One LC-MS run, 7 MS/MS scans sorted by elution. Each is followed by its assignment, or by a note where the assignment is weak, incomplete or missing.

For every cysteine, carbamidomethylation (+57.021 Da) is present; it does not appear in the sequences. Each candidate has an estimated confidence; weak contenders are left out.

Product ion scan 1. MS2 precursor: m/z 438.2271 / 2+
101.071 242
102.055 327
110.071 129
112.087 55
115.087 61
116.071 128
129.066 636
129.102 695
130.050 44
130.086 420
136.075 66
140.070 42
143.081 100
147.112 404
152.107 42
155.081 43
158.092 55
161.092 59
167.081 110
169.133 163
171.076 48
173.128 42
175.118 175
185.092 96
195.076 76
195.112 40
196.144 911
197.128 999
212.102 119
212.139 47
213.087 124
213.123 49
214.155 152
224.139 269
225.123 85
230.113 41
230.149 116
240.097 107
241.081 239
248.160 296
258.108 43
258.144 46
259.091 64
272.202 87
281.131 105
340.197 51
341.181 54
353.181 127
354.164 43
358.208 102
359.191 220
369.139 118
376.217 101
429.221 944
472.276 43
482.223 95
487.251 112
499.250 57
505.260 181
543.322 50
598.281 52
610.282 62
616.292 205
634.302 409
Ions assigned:
147.112 → y1
248.160 → y2
376.217 → y3
505.260 → y4
634.302 → y5
129.102 → y1-18
130.086 → y1-17
230.149 → y2-18
358.208 → y3-18
359.191 → y3-17
487.251 → y4-18
616.292 → y5-18
224.139 → b2-18
225.123 → b2-17
353.181 → b3-18
354.164 → b3-17
482.223 → b4-18
610.282 → b5-18
101.071 → a1
214.155 → a2
429.221 → parent-18^2+
212.102 → int(QT-18)
230.113 → int(QT)
240.097 → int(EQ-18)
241.081 → int(EE-18)
258.108 → int(EQ)
259.091 → int(EE)
102.055 → Imm-E
Likeliest peptide: QIEEQTK [95%]
Mods: none | Error: +0.0 ppm | Cleavages seen: 5 of 6

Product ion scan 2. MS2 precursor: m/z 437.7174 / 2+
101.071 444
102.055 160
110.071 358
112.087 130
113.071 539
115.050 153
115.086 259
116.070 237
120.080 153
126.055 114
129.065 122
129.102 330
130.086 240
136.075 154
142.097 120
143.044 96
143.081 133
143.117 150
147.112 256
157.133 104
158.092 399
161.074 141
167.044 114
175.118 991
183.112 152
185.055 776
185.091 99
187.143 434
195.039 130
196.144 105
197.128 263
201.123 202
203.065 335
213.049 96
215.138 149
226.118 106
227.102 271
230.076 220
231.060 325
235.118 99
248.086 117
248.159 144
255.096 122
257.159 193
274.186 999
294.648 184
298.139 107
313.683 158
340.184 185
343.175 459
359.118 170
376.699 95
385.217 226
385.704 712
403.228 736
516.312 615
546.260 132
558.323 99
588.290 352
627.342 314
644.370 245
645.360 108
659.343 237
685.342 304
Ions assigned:
175.118 → y1
274.186 → y2
403.228 → y3
516.312 → y4
644.370 → y5
231.060 → b2
359.118 → b3
158.092 → y1-17
257.159 → y2-17
385.217 → y3-18
627.342 → y5-17
313.683 → y5-18^2+
213.049 → b2-18
203.065 → a2
101.071 → Imm-Q
102.055 → Imm-E
112.087 → Imm-R-17
Likeliest peptide: DDQIEVR [85%]; alternatively anything else [15%]
Mods: none | Error: +1.2 ppm | Cleavages seen: 5 of 6

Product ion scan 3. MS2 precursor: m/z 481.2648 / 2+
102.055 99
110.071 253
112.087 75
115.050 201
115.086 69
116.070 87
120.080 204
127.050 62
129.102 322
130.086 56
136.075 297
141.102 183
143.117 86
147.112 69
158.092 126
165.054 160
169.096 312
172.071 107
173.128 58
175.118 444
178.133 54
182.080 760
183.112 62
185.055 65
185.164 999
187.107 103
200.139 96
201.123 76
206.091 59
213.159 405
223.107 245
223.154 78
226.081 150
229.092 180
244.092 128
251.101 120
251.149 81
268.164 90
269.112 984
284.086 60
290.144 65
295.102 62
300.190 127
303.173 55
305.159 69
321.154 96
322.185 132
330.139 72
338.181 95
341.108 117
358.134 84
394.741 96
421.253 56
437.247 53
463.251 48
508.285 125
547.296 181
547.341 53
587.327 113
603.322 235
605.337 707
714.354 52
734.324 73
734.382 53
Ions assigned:
175.118 → y1
268.164 → b3
587.327 → b5
158.092 → y1-17
143.117 → a2
102.055 → Imm-E
112.087 → Imm-R-17
136.075 → Imm-Y
Likeliest peptide: AVPYREAR [25%]; alternatively anything else [75%]

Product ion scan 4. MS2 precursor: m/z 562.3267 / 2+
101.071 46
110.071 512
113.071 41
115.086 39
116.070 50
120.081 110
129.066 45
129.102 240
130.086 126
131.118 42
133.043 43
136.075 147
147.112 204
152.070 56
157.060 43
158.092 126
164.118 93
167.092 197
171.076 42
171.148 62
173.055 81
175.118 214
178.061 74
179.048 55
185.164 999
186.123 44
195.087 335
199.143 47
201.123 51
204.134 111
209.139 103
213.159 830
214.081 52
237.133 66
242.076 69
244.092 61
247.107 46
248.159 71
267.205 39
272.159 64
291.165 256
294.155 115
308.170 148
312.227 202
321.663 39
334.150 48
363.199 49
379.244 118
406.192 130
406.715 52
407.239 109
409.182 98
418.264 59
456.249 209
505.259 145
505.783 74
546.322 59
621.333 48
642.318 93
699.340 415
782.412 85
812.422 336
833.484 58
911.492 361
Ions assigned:
147.112 → y1
505.259 → y5
699.340 → y7
812.422 → y8
406.715 → y8^2+
911.492 → y9
456.249 → y9^2+
213.159 → b2
312.227 → b3
129.102 → y1-18
130.086 → y1-17
185.164 → a2
167.092 → int(HG-28)
195.087 → int(HG)
308.170 → int(LHG)
407.239 → int(VLHG)
110.071 → Imm-H
Likeliest peptide: VLVLHGGVSDK [75%]; alternatively anything else [25%]

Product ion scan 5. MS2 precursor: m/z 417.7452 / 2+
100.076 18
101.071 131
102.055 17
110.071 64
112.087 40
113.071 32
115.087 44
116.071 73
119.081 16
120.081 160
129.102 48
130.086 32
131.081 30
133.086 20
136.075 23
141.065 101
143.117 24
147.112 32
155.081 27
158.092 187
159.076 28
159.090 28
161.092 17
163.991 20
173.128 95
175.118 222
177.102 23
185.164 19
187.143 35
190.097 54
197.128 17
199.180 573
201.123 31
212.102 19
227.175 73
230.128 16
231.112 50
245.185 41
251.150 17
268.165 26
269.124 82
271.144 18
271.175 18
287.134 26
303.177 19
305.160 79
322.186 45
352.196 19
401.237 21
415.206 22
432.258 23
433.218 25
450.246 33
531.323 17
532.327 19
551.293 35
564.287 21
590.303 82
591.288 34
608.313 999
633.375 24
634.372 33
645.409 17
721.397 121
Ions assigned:
175.118 → y1
322.186 → y2
551.293 → y4
608.313 → y5
721.397 → y6
227.175 → b2
158.092 → y1-17
305.160 → y2-17
590.303 → y5-18
591.288 → y5-17
352.196 → y6-18^2+
199.180 → a2
269.124 → int(GQT-18)
287.134 → int(GQT)
101.071 → Imm-Q
112.087 → Imm-R-17
120.081 → Imm-F
Likeliest peptide: LLGQTFR [85%]; alternatively LLGTQFR [10%]
The peaks leave doubt about the order of one residue pair.
Mods: none | Error: -0.1 ppm | Cleavages seen: 5 of 6

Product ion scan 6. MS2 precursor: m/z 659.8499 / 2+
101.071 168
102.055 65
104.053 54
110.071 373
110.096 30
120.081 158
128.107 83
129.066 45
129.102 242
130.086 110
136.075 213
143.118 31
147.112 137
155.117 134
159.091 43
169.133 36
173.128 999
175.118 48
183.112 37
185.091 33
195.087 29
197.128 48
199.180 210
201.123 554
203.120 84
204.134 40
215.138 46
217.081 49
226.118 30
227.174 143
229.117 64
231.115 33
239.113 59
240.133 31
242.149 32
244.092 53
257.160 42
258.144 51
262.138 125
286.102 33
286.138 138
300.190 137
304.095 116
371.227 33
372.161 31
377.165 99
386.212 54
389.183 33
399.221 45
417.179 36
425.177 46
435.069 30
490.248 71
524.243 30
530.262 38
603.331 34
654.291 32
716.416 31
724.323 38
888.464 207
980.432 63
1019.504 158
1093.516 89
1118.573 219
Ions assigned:
147.112 → y1
262.138 → y2
377.165 → y3
490.248 → y4
603.331 → y5
716.416 → y6
888.464 → y8
1019.504 → y9
1118.573 → y10
201.123 → b2
300.190 → b3
129.102 → y1-18
130.086 → y1-17
183.112 → b2-18
173.128 → a2
199.180 → int(LL-28)
203.120 → int(VM-28)
227.174 → int(LL)
229.117 → int(DL)
231.115 → int(VM)
286.138 → int(GDL)
304.095 → int(MGD)
399.221 → int(GDLL)
417.179 → int(MGDL)
104.053 → Imm-M
Likeliest peptide: TVVMGDLLIDDK [99%]
Mods: none | Error: +0.2 ppm | Cleavages seen: 9 of 11

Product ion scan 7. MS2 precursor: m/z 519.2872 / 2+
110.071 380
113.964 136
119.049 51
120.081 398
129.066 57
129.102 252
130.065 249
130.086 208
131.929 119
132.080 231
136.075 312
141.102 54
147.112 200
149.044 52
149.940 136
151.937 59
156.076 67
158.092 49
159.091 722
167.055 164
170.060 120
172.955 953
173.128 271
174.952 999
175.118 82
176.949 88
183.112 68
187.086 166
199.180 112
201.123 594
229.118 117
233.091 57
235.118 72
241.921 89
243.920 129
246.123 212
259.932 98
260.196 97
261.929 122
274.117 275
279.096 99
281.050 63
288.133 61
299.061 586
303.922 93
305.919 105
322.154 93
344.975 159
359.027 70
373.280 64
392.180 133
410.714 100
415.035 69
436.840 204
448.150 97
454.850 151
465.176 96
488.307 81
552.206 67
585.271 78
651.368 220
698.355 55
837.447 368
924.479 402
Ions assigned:
147.112 → y1
260.196 → y2
373.280 → y3
488.307 → y4
651.368 → y5
837.447 → y6
924.479 → y7
201.123 → b2
129.102 → y1-18
130.086 → y1-17
410.714 → y6-17^2+
183.112 → b2-18
173.128 → a2
392.180 → int(YDL)
465.176 → int(WYD)
552.206 → int(SWYD)
136.075 → Imm-Y
159.091 → Imm-W
Likeliest peptide: ISWYDLIK [90%]
Mods: none | Error: +0.5 ppm | Cleavages seen: 7 of 7

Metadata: The peptides come from proteins digested with trypsin. Recorded with HCD fragmentation (instrument: Q Exactive).